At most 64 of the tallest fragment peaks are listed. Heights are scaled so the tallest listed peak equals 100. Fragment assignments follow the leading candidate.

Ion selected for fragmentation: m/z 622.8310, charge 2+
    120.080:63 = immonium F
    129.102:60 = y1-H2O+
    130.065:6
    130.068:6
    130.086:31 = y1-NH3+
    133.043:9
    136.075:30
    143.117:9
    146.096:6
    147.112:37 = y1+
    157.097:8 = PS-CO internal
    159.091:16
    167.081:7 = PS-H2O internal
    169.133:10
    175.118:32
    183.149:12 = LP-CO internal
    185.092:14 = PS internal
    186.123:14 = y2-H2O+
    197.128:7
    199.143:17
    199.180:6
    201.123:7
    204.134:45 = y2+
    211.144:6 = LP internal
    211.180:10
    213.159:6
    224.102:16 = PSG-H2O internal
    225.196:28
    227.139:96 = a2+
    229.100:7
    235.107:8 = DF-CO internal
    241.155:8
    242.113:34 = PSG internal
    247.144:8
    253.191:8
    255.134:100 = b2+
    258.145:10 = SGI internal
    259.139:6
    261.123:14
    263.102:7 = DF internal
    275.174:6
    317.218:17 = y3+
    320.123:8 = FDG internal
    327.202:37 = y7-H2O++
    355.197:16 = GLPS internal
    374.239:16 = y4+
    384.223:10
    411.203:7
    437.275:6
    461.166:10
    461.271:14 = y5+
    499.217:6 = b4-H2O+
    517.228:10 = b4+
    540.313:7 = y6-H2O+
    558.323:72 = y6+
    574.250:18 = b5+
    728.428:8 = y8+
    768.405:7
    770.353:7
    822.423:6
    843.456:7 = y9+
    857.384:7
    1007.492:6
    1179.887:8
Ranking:
  (+26)-LDFDGLPSGIGK - 90%
Modifications: an acetaldehyde adduct on the N-terminus; Monoisotopic mass: 1243.6449 Da; Matched intensity: 71%; Cleavages seen: 10 of 11; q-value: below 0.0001; From protein: Protein flightless-1 homolog (FLII, Q13045); Residues: 304-315; Protein's organism: Homo sapiens

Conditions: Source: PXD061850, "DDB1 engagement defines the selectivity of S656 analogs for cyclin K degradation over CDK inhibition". Species: Homo sapiens. The peptides result from digestion with trypsin. Data were collected with HCD fragmentation on Q Exactive HF.